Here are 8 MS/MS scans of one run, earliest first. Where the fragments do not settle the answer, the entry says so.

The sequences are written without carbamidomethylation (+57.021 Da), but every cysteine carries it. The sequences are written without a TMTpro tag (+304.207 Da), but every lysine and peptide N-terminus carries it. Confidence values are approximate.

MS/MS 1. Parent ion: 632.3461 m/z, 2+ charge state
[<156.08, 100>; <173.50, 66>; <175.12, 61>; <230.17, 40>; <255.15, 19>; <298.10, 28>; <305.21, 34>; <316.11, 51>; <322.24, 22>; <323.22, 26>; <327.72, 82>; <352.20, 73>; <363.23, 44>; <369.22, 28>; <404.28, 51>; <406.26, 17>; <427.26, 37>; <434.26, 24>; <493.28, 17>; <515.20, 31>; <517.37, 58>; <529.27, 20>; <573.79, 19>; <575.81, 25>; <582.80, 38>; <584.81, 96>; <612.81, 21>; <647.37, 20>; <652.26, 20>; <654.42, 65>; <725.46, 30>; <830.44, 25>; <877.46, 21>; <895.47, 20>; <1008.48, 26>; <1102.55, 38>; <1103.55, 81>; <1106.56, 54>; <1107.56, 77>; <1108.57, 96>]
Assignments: y1 175.12 | y3 369.22 | y8 830.44 | b1 434.26 | b6 895.47 | y2-NH3 255.15 | y3-NH3 352.20 | b6-H2O 877.46 | a1 406.26 | cleaved tag 305.21
What it could be:
- ETSVSSPPR (50%)
Precursor neutral mass: 1262.678 Da

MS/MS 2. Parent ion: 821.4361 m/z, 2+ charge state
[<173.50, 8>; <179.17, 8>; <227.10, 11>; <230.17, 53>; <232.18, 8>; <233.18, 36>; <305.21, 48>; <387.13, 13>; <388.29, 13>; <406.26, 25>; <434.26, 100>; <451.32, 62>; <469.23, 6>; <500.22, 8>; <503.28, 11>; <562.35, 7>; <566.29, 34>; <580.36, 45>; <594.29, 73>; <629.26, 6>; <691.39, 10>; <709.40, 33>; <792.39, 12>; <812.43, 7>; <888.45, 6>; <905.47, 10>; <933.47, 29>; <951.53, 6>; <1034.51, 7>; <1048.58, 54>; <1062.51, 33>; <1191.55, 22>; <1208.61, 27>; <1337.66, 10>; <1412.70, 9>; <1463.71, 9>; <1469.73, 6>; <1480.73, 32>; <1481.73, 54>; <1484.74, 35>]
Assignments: y1 451.32 | y2 580.36 | y3 709.40 | y5 951.53 | y6 1048.58 | y7 1208.61 | b1 434.26 | b2 594.29 | b5 933.47 | b6 1062.51 | b7 1191.55 | y2-H2O 562.35 | y3-H2O 691.39 | a1 406.26 | a2 566.29 | a5 905.47 | a6 1034.51 | parent-H2O 2+ 812.43 | int PE 227.10 | int CPE 387.13 | int PELE 469.23 | int CPEL 500.22 | cleaved tag 305.21
What it could be:
- ECPELEEK (90%)
Mass error: -0.0 ppm
Backbone bonds with an ion: 6 of 7
Precursor neutral mass: 1640.858 Da

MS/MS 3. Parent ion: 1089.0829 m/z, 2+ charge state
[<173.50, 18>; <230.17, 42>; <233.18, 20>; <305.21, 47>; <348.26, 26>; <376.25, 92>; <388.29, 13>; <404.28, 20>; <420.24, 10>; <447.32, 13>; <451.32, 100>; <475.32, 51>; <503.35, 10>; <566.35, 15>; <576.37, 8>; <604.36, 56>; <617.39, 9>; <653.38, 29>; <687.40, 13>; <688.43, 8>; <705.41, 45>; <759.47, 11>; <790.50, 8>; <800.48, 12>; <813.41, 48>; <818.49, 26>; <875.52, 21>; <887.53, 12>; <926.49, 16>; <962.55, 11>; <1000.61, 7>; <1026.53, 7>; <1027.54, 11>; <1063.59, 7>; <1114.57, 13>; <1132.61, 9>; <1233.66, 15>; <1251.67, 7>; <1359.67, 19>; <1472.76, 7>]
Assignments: y1 451.32 | y2 566.35 | y3 653.38 | y4 813.41 | b2 475.32 | b3 604.36 | a2 447.32 | a3 576.37 | cleaved tag 305.21
What it could be:
- LGERLRTM(+15.99)SCSDK (75%)
Precursor neutral mass: 2176.151 Da

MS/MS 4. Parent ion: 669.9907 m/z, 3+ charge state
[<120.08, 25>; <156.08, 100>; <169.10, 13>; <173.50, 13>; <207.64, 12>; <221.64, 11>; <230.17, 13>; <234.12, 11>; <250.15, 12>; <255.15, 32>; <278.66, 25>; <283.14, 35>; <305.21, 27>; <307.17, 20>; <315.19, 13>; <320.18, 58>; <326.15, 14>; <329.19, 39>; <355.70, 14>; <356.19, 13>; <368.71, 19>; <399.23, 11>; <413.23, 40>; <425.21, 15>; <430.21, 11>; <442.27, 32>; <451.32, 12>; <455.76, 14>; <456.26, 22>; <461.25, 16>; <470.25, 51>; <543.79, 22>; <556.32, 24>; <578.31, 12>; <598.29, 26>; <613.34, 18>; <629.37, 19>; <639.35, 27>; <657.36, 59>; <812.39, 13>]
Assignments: none
What it could be: no reliable match
Precursor neutral mass: 2006.950 Da

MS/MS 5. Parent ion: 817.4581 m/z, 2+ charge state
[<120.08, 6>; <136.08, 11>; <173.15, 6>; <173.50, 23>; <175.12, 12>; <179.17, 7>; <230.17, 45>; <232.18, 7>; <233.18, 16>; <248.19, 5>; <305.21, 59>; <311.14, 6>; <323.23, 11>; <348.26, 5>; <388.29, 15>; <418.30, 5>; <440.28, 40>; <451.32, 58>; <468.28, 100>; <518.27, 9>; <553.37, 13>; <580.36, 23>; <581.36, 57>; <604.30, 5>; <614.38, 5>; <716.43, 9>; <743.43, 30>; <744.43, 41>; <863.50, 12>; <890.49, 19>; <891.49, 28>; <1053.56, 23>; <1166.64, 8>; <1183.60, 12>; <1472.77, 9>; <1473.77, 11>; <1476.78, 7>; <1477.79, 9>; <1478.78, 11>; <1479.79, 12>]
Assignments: y1 451.32 | y2 580.36 | y3 743.43 | y4 890.49 | y5 1053.56 | y6 1166.64 | b1 468.28 | b2 581.36 | b3 744.43 | b4 891.49 | b6 1183.60 | a1 440.28 | a2 553.37 | a3 716.43 | a4 863.50 | int YF 311.14 | imm. F 120.08 | imm. Y 136.08 | cleaved tag 305.21
What it could be:
- YIYFYEK (95%)
Mass error: -2.0 ppm
Backbone bonds with an ion: 6 of 6
Precursor neutral mass: 1632.902 Da

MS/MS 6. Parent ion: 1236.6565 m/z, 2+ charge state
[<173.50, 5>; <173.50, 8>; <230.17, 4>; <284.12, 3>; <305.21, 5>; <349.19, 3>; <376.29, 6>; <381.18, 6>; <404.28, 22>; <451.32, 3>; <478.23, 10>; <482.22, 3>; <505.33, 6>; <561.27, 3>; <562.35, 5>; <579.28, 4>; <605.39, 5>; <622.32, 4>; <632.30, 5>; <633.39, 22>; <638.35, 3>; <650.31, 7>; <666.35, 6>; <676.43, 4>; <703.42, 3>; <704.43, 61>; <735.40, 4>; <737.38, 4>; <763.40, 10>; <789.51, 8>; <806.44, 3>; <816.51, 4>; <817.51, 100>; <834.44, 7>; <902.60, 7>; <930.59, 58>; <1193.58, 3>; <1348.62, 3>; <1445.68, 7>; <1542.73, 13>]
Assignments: y14 1348.62 | y15 1445.68 | y16 1542.73 | b1 404.28 | b2 505.33 | b3 562.35 | b4 633.39 | b5 704.43 | b6 817.51 | b7 930.59 | a1 376.29 | a4 605.39 | a5 676.43 | a6 789.51 | a7 902.60 | int PGE 284.12 | int PPPG 349.19 | int PPGE 381.18 | int PPPGE 478.23 | int PPGET 482.22 | int PPPGET 579.28 | cleaved tag 305.21
What it could be:
- VTGAALIPPPGETALASSGQTTE (90%)
Mass error: -3.9 ppm
Backbone bonds with an ion: 9 of 22
Precursor neutral mass: 2471.298 Da

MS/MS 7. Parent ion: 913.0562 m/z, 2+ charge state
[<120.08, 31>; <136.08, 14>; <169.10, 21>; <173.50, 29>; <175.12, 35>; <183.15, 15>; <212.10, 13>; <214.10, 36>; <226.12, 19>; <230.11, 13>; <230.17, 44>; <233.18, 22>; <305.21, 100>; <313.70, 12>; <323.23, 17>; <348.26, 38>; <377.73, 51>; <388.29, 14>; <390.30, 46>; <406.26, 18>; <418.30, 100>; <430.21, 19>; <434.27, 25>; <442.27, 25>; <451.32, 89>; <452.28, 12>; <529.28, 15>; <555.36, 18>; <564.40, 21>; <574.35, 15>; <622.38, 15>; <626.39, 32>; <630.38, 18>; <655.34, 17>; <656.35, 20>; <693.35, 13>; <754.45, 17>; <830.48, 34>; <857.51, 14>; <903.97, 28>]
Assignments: y1 451.32 | y2 564.40 | b1 418.30 | b3 630.38 | b5 857.51 | a1 390.30 | imm. Y 136.08 | cleaved tag 305.21
What it could be:
- LPDINIYQLK (65%)
Precursor neutral mass: 1824.098 Da

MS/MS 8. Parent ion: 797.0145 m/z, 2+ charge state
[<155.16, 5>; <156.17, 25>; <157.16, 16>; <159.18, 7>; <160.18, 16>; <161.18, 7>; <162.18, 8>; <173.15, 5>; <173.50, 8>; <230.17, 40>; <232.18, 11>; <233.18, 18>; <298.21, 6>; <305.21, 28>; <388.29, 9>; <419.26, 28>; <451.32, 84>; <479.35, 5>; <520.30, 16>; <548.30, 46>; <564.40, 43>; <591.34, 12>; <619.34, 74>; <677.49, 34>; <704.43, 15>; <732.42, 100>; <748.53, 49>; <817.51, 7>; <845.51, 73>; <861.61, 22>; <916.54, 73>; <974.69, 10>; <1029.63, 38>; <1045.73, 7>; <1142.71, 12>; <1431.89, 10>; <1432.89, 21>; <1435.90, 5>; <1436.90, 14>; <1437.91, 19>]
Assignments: y1 451.32 | y2 564.40 | y3 677.49 | y4 748.53 | y5 861.61 | y6 974.69 | y7 1045.73 | b1 419.26 | b2 548.30 | b3 619.34 | b4 732.42 | b5 845.51 | b6 916.54 | b7 1029.63 | b8 1142.71 | a2 520.30 | a3 591.34 | a4 704.43 | a5 817.51 | int ALI 298.21 | cleaved tag 305.21
What it could be:
- NEALIALLK (99%)
Mass error: -0.9 ppm
Backbone bonds with an ion: 8 of 8
Precursor neutral mass: 1592.014 Da

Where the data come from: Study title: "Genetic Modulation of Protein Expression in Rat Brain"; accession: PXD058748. The sample under study is from Rattus norvegicus. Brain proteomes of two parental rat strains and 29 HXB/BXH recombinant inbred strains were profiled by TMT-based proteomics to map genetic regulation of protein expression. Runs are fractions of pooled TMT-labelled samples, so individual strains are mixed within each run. Experimental condition: material: whole brain. The proteins had been digested by trypsin. Acquisition details: instrument Orbitrap Fusion, fragmentation HCD.